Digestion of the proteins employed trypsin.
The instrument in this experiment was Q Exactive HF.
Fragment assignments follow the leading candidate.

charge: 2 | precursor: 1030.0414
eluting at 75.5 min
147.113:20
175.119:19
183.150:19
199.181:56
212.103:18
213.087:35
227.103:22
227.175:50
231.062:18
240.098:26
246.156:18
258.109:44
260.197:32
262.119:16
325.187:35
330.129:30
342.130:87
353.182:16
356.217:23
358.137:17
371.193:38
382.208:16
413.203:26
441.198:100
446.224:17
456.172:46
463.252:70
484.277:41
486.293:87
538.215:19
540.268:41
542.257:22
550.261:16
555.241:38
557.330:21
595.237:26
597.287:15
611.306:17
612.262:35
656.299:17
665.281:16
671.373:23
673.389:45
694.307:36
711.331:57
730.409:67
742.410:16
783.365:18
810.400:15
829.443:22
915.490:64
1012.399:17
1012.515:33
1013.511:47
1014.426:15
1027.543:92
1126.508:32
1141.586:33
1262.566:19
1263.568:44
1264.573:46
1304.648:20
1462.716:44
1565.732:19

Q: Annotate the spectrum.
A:
* 147.113 = y(1)
* 199.181 = a(2)
* 227.175 = b(2)
* 260.197 = y(2)
* 353.182 = int(IEQ-18)
* 356.217 = b(3)
* 371.193 = int(IEQ)
* 484.277 = b(4)
* 486.293 = y(4)
* 542.257 = int(PTSANA)
* 557.330 = y(5)
* 671.373 = y(6)
* 742.410 = y(7)
* 829.443 = y(8)
* 1027.543 = y(10)
* 1141.586 = y(11)
* 1304.648 = y(12)
* 1462.716 = y(14)

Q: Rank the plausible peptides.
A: IIEQIGTYNPTSANAPEIK
Confidence in the match: secure

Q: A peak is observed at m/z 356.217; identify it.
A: You are looking at b(3) at m/z 356.217, which corresponds to the first 3 residues (IIE), charge 1+.

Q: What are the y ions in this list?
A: y1, y2, y4, y5, y6, y7, y8, y10, y11, y12 and y14.